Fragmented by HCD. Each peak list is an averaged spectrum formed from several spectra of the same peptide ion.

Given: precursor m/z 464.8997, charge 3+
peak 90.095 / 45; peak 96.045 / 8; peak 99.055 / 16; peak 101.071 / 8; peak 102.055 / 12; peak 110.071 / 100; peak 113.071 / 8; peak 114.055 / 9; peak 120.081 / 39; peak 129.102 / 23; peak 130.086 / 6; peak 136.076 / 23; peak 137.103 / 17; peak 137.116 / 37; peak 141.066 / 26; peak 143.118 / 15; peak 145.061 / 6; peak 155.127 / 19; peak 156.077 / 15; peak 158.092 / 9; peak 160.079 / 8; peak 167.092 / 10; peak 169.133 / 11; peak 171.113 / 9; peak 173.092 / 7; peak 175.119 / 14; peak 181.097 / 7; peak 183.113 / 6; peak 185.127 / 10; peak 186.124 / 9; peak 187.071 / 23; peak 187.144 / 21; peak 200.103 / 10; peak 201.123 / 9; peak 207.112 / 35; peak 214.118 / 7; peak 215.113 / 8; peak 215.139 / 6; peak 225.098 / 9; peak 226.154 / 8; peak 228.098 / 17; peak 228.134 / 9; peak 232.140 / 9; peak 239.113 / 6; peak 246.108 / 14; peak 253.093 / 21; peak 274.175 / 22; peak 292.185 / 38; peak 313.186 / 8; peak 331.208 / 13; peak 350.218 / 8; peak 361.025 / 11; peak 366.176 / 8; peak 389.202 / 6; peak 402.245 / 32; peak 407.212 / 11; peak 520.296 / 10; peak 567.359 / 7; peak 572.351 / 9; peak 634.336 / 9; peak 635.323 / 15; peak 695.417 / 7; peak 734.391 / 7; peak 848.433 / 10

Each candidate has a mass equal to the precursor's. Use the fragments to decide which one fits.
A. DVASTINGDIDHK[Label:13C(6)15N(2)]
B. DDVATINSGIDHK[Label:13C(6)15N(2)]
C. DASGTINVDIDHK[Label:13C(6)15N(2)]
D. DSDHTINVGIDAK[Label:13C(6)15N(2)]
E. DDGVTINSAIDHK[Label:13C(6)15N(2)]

It's C: DASGTINVDIDHK[Label:13C(6)15N(2)]. b and y ions matched in the spectrum: 5 for A, 4 for B, 8 for C, 1 for D and 4 for E.

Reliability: 99%
Peak labels: y1 155.127 | y2 292.185 | y3 407.212 | y4 520.296 | y5 635.323 | y6 734.391 | y7 848.433 | b2 187.071 | y1-H2O 137.116 | y2-H2O 274.175 | y3-H2O 389.202 | a3 246.108 | int IDH 366.176 | Imm-H 110.071